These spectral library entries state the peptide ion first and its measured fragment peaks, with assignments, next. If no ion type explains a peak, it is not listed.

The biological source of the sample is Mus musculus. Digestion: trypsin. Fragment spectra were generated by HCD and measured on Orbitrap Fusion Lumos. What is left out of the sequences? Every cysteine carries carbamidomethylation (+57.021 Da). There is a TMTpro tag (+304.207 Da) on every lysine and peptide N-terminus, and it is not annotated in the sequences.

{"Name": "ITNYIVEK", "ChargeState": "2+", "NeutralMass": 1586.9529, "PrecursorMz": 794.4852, "peakList": [[136.076, 15, "immonium Y"], [305.214, 70, "tag ion"], [379.161, 15, "TNY internal"], [390.303, 54, "a1"], [391.198, 3, "NYI internal"], [418.299, 100, "b1"], [451.320, 71, "y1"], [492.245, 5, "TNYI internal"], [519.347, 23, "b2"], [562.351, 4, "y2-H2O"], [580.363, 50, "y2"], [605.394, 9, "a3"], [615.378, 4, "b3-H2O"], [633.389, 43, "b3"], [679.432, 51, "y3"], [768.459, 16, "a4"], [792.514, 25, "y4"], [796.453, 59, "b4"], [881.537, 5, "a5"], [909.538, 47, "b5"], [955.585, 11, "y5"], [1008.607, 15, "b6"], [1069.622, 6, "y6"], [1137.645, 9, "b7"], [1170.664, 9, "y7"]]}
Confidence: secure, 99%

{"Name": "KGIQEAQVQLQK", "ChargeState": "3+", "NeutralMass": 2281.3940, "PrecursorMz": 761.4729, "peakList": [[101.071, 6, "immonium Q"], [228.135, 8, "QV internal"], [242.151, 5, "IQ internal"], [305.214, 37, "tag ion"], [369.263, 7, "b1++"], [370.208, 4, "QLQ internal"], [397.775, 6, "b2++"], [451.320, 84, "y1"], [454.316, 16, "b3++"], [518.344, 19, "b4++"], [561.368, 10, "y2-H2O"], [562.352, 17, "y2-NH3"], [579.379, 52, "y2"], [582.866, 54, "b5++"], [618.385, 61, "b6++"], [673.904, 7, "b7-NH3++"], [682.414, 100, "b7++"], [692.463, 48, "y3"], [731.948, 43, "b8++"], [737.519, 7, "b1"], [755.800, 15, "parent-NH3+++"], [794.542, 5, "b2"], [795.977, 35, "b9++"], [802.510, 7, "y4-H2O"], [803.496, 17, "y4-NH3"], [820.523, 33, "y4"], [879.625, 5, "a3"], [907.624, 5, "b3"], [919.591, 22, "y5"], [1035.683, 9, "b4"], [1118.683, 9, "y7"], [1164.723, 10, "b5"], [1235.765, 11, "b6"], [1363.817, 11, "b7"], [1462.880, 7, "b8"]]}
Confidence: secure, 99%

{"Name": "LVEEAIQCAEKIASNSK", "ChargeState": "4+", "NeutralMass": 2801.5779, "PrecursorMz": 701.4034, "peakList": [[102.055, 10, "immonium E"], [305.214, 18, "tag ion"], [418.297, 12, "b1"], [451.320, 37, "y1"], [517.366, 11, "b2"], [538.353, 19, "y2"], [646.409, 17, "b3"], [652.395, 24, "y3"], [739.427, 27, "y4"], [775.453, 28, "b4"], [810.465, 21, "y5"], [846.491, 100, "b5"], [858.482, 15, "y10++"], [913.995, 14, "y11-NH3++"], [959.574, 32, "b6"]]}
Confidence: secure, 99%

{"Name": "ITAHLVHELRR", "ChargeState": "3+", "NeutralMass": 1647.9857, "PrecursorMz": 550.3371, "peakList": [[110.071, 100, "immonium H"], [175.119, 35, "y1"], [305.214, 19, "tag ion"], [364.225, 31, "b4++"], [418.299, 6, "b1"], [420.766, 14, "b5++"], [444.304, 6, "y3"], [519.346, 6, "b2"], [544.660, 11, "parent-NH3+++"], [590.384, 29, "b3"], [616.355, 6, "y10++"], [693.379, 10, "y5-NH3"], [710.407, 12, "y5"], [727.445, 10, "b4"], [737.946, 7, "b10++"], [738.448, 8, "b10++ 13C"], [792.451, 6, "y6-NH3"], [809.477, 7, "y6"], [905.534, 6, "y7-NH3"]]}
Confidence: secure, 99%

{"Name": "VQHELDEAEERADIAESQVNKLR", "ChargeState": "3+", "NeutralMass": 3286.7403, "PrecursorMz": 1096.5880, "peakList": [[110.071, 9, "immonium H"], [175.119, 41, "y1"], [305.214, 30, "tag ion"], [376.288, 28, "a1"], [404.282, 62, "b1"], [532.342, 32, "b2"], [669.401, 21, "b3"], [678.343, 12, "b9++"], [798.445, 18, "b4"], [817.519, 9, "y4-NH3"], [902.521, 37, "y13++"], [913.948, 26, "b13++"], [967.040, 63, "y14++"], [970.495, 12, "b14++"], [1026.553, 37, "b6"], [1067.088, 35, "y16++"], [1090.588, 22, "parent-H2O+++"], [1090.906, 39, "parent-NH3+++"], [1122.598, 26, "y17-H2O++"], [1131.599, 100, "y17++"], [1148.706, 44, "y7"], [1180.604, 14, "y18-NH3++"], [1189.120, 15, "y18++"], [1245.655, 44, "y19++"], [1301.654, 12, "y20-NH3++"], [1310.182, 18, "y20++"], [1378.710, 24, "y21++"], [1434.228, 32, "y22-NH3++"], [1442.736, 13, "y22++"], [1461.868, 57, "y10"], [1492.279, 12, "b21-NH3++"], [1647.940, 12, "y12"]]}
Confidence: secure, 99%